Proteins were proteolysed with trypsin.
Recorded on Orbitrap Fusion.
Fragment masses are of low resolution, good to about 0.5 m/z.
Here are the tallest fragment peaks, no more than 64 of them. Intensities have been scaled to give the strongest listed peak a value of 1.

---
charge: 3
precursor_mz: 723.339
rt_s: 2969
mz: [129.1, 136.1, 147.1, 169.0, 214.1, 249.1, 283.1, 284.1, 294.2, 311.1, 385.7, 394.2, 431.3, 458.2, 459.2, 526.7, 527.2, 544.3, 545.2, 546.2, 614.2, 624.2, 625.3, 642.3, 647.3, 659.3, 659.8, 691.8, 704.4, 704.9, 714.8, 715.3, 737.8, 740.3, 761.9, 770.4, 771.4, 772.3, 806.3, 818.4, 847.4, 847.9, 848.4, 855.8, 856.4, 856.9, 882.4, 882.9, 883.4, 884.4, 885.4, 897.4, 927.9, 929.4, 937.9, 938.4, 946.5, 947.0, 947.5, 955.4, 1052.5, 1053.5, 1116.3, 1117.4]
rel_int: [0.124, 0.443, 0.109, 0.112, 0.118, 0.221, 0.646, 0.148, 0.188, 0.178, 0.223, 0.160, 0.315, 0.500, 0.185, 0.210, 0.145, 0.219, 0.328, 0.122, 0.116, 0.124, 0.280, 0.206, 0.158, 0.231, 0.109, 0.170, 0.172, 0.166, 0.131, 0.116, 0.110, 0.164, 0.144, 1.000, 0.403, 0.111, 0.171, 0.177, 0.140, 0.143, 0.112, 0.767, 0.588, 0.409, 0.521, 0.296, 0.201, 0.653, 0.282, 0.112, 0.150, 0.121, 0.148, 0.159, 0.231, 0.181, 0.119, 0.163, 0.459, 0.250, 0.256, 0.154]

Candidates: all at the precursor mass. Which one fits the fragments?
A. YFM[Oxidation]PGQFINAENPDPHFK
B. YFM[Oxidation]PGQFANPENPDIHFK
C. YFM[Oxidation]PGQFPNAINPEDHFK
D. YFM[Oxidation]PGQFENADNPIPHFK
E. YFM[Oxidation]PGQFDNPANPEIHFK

E - YFM[Oxidation]PGQFDNPANPEIHFK. b and y ion matches: 10 for A, 12 for B, 12 for C, 10 for D and 18 for E.

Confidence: 99%
Fragment ions: y1+ 147.1; y2+ 294.2; y3+ 431.3; y4+ 544.3; y6+ 770.4; y6++ 385.7; y7+ 884.4; y8+ 955.4; y9+ 1052.5; y9++ 526.7; y12++ 714.8; y15++ 855.8; b2+ 311.1; b3+ 458.2; b6+ 740.3; b9+ 1116.3; b16++ 937.9; y1-H2O+ 129.1; a2+ 283.1; imm(Y) 136.1; b3+ isotope 459.2; y6+ isotope 771.4; y7+ isotope 885.4; y9+ isotope 1053.5; b9+ isotope 1117.4